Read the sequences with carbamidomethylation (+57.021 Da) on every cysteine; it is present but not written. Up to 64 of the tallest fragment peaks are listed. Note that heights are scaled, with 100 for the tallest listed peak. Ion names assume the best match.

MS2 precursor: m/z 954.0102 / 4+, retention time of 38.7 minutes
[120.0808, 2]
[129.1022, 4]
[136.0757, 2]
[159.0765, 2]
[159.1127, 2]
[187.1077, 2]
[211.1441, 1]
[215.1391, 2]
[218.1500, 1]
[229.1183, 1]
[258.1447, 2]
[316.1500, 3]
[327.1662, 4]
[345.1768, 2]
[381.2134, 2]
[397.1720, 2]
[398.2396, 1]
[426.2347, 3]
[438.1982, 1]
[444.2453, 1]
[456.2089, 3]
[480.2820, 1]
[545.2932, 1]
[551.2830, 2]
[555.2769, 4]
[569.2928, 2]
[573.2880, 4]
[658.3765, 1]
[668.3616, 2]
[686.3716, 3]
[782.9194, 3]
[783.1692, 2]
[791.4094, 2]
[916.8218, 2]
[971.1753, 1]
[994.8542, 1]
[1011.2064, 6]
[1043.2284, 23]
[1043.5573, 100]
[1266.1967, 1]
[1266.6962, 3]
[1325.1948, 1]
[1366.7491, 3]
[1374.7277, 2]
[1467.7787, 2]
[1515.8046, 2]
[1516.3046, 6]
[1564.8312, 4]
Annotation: 218.15 y(2)+ +AK | 381.21 y(3)+ +Y | 480.28 y(4)+ +V | 1266.20 y(23)++ | 1515.80 y(28)++ | 1043.23 y(29)+++ +P | 159.08 b(2)+ +TG | 258.14 b(3)+ +V | 345.18 b(4)+ +S | 444.25 b(5)+ +V | 573.29 b(6)+ +E | 686.37 b(7)+ +I | 129.10 y(1)-H2O+ | 327.17 b(4)-H2O+ | 426.23 b(5)-H2O+ | 555.28 b(6)-H2O+ | 668.36 b(7)-H2O+ | 545.29 a(6)+ | 658.38 a(7)+ | 316.15 int(SVE) | 397.17 int(PPSD) | 136.08 immonium Y | 1266.70 y(23)++ isotope | 1516.30 y(28)++ isotope
Proposed sequence: TGVSVEIPPSDSISETVILRGEPEKLGQALTEVYAK
Reliability: highly likely
Other candidates: none found
Monoisotopic mass: 3812.0095 Da | Cleavages seen: 11 of 35 | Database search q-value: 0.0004 | Protein: Vigilin (HDLBP, Q00341) | Location: 325-360 | Neutral mass: 3812.012 Da

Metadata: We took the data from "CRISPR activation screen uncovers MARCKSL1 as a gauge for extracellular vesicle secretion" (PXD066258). Source species: Homo sapiens. The peptides come from proteins digested with trypsin. How were the ions fragmented? By HCD.